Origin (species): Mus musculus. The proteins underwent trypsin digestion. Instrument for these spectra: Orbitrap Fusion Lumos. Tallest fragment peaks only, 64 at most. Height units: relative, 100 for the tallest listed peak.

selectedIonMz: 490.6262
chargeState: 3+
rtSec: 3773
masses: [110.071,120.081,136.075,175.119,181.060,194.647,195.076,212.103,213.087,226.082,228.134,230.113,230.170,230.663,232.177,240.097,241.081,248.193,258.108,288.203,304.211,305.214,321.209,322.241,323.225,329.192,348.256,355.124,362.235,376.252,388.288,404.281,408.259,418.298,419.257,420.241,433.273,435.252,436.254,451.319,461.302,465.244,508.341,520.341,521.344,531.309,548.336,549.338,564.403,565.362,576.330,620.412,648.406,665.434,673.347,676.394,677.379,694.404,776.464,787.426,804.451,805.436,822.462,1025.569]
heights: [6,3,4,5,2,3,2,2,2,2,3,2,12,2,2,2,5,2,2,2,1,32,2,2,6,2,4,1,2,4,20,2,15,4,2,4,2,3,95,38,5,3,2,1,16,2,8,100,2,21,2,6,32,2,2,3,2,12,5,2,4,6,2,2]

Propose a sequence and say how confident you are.
[TMTpro]-MIVQENK[TMTpro], 0.99

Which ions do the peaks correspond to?
b2 at 549.338, b1 at 436.254, y1 at 451.319, b3 at 648.406, intact tag at 305.214, y2 at 565.362, a2 at 521.344, a1 at 408.259, y3 at 694.404, y2-NH3 at 548.336, y4-NH3 at 805.436, a3 at 620.412, b4 at 776.464, y4-H2O at 804.451, y3-H2O at 676.394, internal-VQ at 228.134, internal-QE-H2O at 240.097, y3-NH3 at 677.379, internal-QE at 258.108, internal-QE-CO at 230.113, y4 at 822.462

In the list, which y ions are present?
y1, y2, y3 and y4.

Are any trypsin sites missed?
Zero missed sites.

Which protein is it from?
Armadillo repeat-containing protein 6 (Armc6, Q8BNU0), residues 243 to 249.

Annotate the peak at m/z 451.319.
The peak at m/z 451.319 comes from y1, that is, the last residue (K), charge 1+.